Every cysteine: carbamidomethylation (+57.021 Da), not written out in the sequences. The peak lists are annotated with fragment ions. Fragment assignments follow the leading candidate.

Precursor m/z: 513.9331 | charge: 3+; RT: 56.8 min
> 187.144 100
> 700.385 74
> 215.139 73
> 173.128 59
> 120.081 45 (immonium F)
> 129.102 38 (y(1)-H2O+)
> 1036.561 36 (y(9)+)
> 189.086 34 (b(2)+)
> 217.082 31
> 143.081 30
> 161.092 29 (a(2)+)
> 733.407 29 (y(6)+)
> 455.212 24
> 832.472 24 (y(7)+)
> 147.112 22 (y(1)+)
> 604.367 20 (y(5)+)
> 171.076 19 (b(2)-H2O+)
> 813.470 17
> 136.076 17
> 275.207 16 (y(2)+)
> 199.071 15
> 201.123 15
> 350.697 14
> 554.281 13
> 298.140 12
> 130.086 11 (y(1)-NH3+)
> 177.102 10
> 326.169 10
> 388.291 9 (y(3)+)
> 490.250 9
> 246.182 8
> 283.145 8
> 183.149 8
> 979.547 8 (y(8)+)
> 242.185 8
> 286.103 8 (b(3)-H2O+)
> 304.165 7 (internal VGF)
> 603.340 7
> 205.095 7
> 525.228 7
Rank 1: STDTVGFVESELKK
Confidence in the match: 0.99
PTMs: none | Chemical formula: C67H110N16O25 | Monoisotopic mass: 1538.7828 Da | Error: -3.5 ppm | Bond coverage: 9 of 13 | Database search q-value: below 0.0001 | From protein: Gametogenetin-binding protein 1 (Ggnbp1, Q6K1E7) | Protein's organism: Mus musculus | Order not fixed by the main ion series: S1-T2, D3-V5, S10-E11

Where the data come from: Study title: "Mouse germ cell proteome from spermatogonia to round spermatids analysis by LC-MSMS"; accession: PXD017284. The sample is from Mus musculus. The peptides result from digestion with trypsin. MS instrument: Q Exactive HF | fragmentation: HCD.